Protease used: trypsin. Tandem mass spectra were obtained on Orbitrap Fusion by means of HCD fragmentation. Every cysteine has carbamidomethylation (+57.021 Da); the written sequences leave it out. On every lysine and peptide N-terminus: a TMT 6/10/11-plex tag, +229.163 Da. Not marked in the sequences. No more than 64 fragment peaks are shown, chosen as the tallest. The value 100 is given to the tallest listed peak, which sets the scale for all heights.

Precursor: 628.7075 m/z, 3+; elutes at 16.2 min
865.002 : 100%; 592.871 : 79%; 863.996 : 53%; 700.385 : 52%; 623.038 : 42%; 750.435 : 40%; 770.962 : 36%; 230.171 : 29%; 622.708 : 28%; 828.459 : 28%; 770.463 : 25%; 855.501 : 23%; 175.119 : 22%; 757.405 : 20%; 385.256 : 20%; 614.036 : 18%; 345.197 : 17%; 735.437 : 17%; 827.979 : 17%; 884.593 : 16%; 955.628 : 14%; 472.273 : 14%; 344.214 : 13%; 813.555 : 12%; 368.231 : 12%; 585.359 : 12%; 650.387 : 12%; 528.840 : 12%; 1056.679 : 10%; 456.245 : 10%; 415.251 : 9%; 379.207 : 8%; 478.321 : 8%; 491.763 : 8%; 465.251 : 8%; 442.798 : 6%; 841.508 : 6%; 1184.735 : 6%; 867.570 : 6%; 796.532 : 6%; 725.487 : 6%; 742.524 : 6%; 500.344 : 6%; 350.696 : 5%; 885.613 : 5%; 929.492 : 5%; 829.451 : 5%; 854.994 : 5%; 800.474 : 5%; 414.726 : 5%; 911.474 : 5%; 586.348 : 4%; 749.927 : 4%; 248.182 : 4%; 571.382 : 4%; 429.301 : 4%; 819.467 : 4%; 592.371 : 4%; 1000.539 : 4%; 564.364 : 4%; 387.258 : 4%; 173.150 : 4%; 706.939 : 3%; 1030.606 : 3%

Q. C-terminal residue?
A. Arginine (R).

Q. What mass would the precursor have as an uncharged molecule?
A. The calculation (m/z − 1.00728) × 3 returns 1883.101 Da.

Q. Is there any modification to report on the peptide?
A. Yes, deamidation on N5.

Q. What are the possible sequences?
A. NAGLN(+0.98)GATAAAKPLR
Estimated confidence: confident

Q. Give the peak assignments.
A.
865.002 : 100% ?; 592.871 : 79% y10²⁺; 863.996 : 53% ?; 700.385 : 52% b5; 623.038 : 42% p-NH3³⁺; 750.435 : 40% b12²⁺; 770.962 : 36% y14²⁺; 230.171 : 29% whole tag; 622.708 : 28% p-H2O³⁺; 828.459 : 28% ?; 770.463 : 25% ?; 855.501 : 23% b14²⁺; 175.119 : 22% y1; 757.405 : 20% b6; 385.256 : 20% y3; 614.036 : 18% ?; 345.197 : 17% ?; 735.437 : 17% y13²⁺; 827.979 : 17% ?; 884.593 : 16% y6; 955.628 : 14% y7; 472.273 : 14% b3; 344.214 : 13% b1; 813.555 : 12% y5; 368.231 : 12% y3-NH3; 585.359 : 12% b4; 650.387 : 12% y11²⁺; 528.840 : 12% y8²⁺; 1056.679 : 10% y8; 456.245 : 10% ?; 415.251 : 9% b2; 379.207 : 8% ?; 478.321 : 8% y7²⁺; 491.763 : 8% ?; 465.251 : 8% ?; 442.798 : 6% y6²⁺; 841.508 : 6% ?; 1184.735 : 6% y10; 867.570 : 6% y6-NH3; 796.532 : 6% y5-NH3; 725.487 : 6% y4-NH3; 742.524 : 6% y4; 500.344 : 6% int(AAK); 350.696 : 5% ?; 885.613 : 5% ?; 929.492 : 5% b8; 829.451 : 5% ?; 854.994 : 5% ?; 800.474 : 5% ?; 414.726 : 5% ?; 911.474 : 5% b8-H2O; 586.348 : 4% ?; 749.927 : 4% ?; 248.182 : 4% ?; 571.382 : 4% int(AAAK); 429.301 : 4% int(AK); 819.467 : 4% ?; 592.371 : 4% ?; 1000.539 : 4% b9; 564.364 : 4% y9²⁺; 387.258 : 4% a2; 173.150 : 4% ?; 706.939 : 3% ?; 1030.606 : 3% ?